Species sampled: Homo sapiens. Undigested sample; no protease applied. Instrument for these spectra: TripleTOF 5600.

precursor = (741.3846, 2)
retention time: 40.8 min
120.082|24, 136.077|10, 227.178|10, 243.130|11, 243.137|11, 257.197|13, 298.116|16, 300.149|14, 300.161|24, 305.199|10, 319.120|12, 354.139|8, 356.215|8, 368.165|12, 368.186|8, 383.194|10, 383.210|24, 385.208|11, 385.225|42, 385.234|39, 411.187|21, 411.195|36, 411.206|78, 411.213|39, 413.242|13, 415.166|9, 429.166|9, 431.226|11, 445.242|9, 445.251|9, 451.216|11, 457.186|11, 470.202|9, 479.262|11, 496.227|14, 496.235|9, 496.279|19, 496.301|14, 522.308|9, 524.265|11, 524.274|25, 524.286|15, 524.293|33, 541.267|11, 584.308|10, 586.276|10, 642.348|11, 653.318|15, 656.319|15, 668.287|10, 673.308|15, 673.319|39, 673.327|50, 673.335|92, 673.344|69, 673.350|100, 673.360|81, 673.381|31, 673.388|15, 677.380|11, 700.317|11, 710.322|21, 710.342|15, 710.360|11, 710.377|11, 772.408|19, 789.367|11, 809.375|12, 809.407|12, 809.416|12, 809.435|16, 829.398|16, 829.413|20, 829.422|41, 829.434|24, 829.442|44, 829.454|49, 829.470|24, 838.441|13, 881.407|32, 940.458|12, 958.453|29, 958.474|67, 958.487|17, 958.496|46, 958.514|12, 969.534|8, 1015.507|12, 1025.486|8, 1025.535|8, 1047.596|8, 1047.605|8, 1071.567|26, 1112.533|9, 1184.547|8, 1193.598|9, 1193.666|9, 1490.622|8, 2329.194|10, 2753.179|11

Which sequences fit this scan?
[Gln->pyro-Glu]-QWLLEGVPMRQAA (prob. 99%)

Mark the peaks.
445.251: y4
673.344: y6
772.408: y7
829.434: y8
958.474: y9
1071.567: y10
298.116: b2
411.206: b3
524.286: b4
653.318: b5
710.342: b6
809.416: b7
1193.598: b10
656.319: y6-NH3
940.458: y9-H2O
584.308: y11-NH3 2+
383.210: a3
300.149: int LEG
356.215: int LLE
383.194: int EGVP
413.242: int LLEG

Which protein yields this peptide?
B-cell receptor CD22 (CD22, P20273), residues 175 to 187.

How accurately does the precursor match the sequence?
The theoretical value, m/z 741.3821, yields a relative error of +3.4 ppm.